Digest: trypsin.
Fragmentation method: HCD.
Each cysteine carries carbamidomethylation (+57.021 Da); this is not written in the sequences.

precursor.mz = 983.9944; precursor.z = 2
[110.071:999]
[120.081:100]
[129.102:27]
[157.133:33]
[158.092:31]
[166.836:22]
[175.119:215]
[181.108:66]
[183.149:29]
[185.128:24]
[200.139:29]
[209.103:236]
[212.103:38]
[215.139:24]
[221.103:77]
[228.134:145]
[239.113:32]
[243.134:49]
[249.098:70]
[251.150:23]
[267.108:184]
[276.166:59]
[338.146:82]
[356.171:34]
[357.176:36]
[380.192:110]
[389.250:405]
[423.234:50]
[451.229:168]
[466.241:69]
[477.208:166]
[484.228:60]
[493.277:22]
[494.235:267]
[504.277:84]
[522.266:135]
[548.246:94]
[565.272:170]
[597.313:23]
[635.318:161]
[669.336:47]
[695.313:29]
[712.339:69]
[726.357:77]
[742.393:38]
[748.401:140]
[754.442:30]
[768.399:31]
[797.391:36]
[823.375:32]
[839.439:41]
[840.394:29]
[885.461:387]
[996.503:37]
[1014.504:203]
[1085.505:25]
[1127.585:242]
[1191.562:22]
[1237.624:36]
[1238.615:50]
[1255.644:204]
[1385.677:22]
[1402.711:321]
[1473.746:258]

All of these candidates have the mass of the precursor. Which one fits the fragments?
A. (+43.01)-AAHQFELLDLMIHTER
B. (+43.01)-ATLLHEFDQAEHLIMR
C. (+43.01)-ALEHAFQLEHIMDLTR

Option C.

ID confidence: 0.99
Assignments:
110.071 → Imm-H
389.250 → y3
885.461 → y7
1402.711 → y11
494.235 → b4
1473.746 → y12
1127.585 → y9
209.103 → int HA
175.119 → y1
1255.644 → y10
1014.504 → y8
267.108 → int EH
565.272 → b5
451.229 → int LEHA
635.318 → y5
228.134 → b2
748.401 → y6
380.192 → int LEH
120.081 → Imm-F
504.277 → y4
338.146 → int EHA
249.098 → int EH-H2O
712.339 → b6
466.241 → a4
181.108 → int HA-CO
484.228 → int HAFQ
276.166 → y2
1238.615 → y10-NH3
243.134 → int LE
1237.624 → y10-H2O
797.391 → y13-NH3^2
357.176 → b3
356.171 → int HAF
823.375 → b7-NH3
239.113 → int EH-CO
158.092 → y1-NH3
840.394 → b7
200.139 → a2
215.139 → int LT
251.150 → int HI
1385.677 → y11-NH3
493.277 → int LEHI